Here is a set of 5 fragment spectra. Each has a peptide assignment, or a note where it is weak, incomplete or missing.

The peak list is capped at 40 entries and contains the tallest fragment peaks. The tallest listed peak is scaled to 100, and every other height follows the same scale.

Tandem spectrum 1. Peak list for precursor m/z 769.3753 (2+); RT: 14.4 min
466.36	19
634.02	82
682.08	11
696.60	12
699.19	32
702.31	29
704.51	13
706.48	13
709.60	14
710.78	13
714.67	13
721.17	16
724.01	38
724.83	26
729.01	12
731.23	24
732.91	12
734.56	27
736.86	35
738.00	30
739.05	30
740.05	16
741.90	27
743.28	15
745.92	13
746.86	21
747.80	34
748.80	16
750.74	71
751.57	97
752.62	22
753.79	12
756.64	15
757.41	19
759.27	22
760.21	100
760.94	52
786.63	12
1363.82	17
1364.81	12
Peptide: C(+71.04)PGTEVREEYKR
Posterior probability: 40%
Runners-up: n/a
Peak assignments:
466.36	19	y3
634.02	82	y10^2
682.08	11	unknown
696.60	12	unknown
699.19	32	unknown
702.31	29	unknown
704.51	13	unknown
706.48	13	y5-H2O
709.60	14	unknown
710.78	13	unknown
714.67	13	unknown
721.17	16	unknown
724.01	38	unknown
724.83	26	unknown
729.01	12	unknown
731.23	24	unknown
732.91	12	unknown
734.56	27	unknown
736.86	35	unknown
738.00	30	unknown
739.05	30	unknown
740.05	16	unknown
741.90	27	unknown
743.28	15	unknown
745.92	13	unknown
746.86	21	unknown
747.80	34	unknown
748.80	16	unknown
750.74	71	unknown
751.57	97	unknown
752.62	22	unknown
753.79	12	unknown
756.64	15	unknown
757.41	19	unknown
759.27	22	unknown
760.21	100	prec-H2O^2
760.94	52	unknown
786.63	12	unknown
1363.82	17	y11 or b11
1364.81	12	unknown

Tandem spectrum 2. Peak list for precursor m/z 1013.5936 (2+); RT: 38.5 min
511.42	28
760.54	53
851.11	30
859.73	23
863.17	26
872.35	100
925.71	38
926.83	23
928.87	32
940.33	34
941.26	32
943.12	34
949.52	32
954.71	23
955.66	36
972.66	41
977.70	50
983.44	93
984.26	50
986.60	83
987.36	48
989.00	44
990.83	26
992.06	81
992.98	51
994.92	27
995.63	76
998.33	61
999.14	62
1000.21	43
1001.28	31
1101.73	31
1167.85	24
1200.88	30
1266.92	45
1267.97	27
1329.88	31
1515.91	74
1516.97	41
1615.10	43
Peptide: GIVK(+14.02)VGEEVEIVGIKDTVK
Posterior probability: 70%
Runners-up: n/a
Peak assignments:
511.42	28	b5
760.54	53	y7
851.11	30	unknown
859.73	23	y8
863.17	26	unknown
872.35	100	unknown
925.71	38	b9
926.83	23	b9 isotope
928.87	32	y17^2
940.33	34	unknown
941.26	32	unknown
943.12	34	unknown
949.52	32	unknown
954.71	23	y9-H2O
955.66	36	unknown
972.66	41	y9
977.70	50	unknown
983.44	93	unknown
984.26	50	unknown
986.60	83	unknown
987.36	48	unknown
989.00	44	unknown
990.83	26	unknown
992.06	81	unknown
992.98	51	unknown
994.92	27	unknown
995.63	76	unknown
998.33	61	unknown
999.14	62	unknown
1000.21	43	unknown
1001.28	31	unknown
1101.73	31	y10
1167.85	24	b11
1200.88	30	y11
1266.92	45	b12
1267.97	27	b12 isotope
1329.88	31	y12
1515.91	74	y14
1516.97	41	y14 isotope
1615.10	43	y15

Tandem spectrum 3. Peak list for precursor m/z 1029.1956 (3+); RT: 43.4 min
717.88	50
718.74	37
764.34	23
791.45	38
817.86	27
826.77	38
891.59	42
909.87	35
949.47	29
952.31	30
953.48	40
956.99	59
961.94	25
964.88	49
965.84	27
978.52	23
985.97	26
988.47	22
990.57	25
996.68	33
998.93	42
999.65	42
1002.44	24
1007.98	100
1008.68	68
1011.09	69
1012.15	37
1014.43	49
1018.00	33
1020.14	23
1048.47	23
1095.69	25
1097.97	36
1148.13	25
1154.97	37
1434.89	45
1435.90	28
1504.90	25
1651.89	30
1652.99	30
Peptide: no reliable match

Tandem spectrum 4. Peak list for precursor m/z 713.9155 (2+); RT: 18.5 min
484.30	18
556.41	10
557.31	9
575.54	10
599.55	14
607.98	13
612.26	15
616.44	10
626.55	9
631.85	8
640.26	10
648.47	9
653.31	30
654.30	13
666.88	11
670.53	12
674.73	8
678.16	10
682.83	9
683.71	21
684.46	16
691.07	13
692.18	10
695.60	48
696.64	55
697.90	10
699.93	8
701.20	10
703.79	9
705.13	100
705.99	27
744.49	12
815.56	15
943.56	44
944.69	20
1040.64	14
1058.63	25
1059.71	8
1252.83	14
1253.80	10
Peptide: none found

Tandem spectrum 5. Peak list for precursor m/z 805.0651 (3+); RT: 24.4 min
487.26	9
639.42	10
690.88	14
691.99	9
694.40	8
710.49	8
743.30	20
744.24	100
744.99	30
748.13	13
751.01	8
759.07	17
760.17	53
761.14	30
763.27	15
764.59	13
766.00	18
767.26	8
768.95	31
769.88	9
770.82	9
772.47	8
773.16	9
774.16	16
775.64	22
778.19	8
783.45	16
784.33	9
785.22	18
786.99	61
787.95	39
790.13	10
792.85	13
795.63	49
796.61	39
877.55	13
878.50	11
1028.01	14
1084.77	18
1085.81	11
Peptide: ALQGEKGVVE(+14.02)C(+57.02)AYVEGDGKYAR
Posterior probability: 20%
Runners-up: ALQGE(+14.02)KGVVEC(+57.02)AYVEGDGKYAR (5%)
Peak assignments (top candidate):
487.26	9	unknown
639.42	10	unknown
690.88	14	unknown
691.99	9	unknown
694.40	8	unknown
710.49	8	b13^2
743.30	20	unknown
744.24	100	unknown
744.99	30	unknown
748.13	13	unknown
751.01	8	b14-H2O^2
759.07	17	unknown
760.17	53	b14^2
761.14	30	unknown
763.27	15	unknown
764.59	13	unknown
766.00	18	unknown
767.26	8	unknown
768.95	31	unknown
769.88	9	unknown
770.82	9	unknown
772.47	8	unknown
773.16	9	unknown
774.16	16	unknown
775.64	22	unknown
778.19	8	unknown
783.45	16	b8
784.33	9	b8 isotope
785.22	18	unknown
786.99	61	unknown
787.95	39	unknown
790.13	10	unknown
792.85	13	unknown
795.63	49	unknown
796.61	39	unknown
877.55	13	unknown
878.50	11	unknown
1028.01	14	unknown
1084.77	18	b20^2
1085.81	11	unknown

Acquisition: The proteins underwent trypsin digestion. The fragmentation method was CID, and the measurements were made on LTQ Orbitrap Elite. Fragments were measured at unit resolution, so match them within 0.5 m/z.